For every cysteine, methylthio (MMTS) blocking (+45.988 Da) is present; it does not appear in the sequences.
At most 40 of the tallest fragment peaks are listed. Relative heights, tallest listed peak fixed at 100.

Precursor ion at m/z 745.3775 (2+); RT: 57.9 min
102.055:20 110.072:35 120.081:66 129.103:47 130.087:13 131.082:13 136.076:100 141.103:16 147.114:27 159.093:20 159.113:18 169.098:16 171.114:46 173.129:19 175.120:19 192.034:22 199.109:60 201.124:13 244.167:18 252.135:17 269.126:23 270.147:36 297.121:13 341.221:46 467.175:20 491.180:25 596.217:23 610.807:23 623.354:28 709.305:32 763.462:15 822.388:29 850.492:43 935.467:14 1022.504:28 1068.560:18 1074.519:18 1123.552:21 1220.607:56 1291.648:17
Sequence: TPAPTSLIIEGCNK
P(correct): 90%
Close rivals: none
Elemental formula: C63H108N16O21S2 | Precursor error: +5.9 ppm | Bonds covered: 10 of 13 | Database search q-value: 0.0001 | Protein: Large ribosomal subunit protein uL6m (MRPL6, P32904) | Protein positions: 162-175 | Protein's organism: Saccharomyces cerevisiae | Precursor neutral mass: 1488.740 Da | Order not fixed by the main ion series: T1-P2, G11-N13
Explained peaks: immonium E (102.06), y1-H2O (129.10), y1-NH3 (130.09), internal PA-CO (141.10), y1 (147.11), internal PA (169.10), a2 (171.11), internal SL-CO (173.13), b2 (199.11), internal SL (201.12), b3-H2O (252.14), b3 (270.15), y4 (467.18), y5 (596.22), y11++ (610.81), y6 (709.31), y7 (822.39), y8 (935.47), y9 (1022.50), y10 (1123.55), y11 (1220.61), y12 (1291.65)

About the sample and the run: Taxon: Saccharomyces cerevisiae. Experimental condition: material: mitochondria; method: Orbitrap Exploris 480, DDA positive mode. Proteolysis was carried out with trypsin.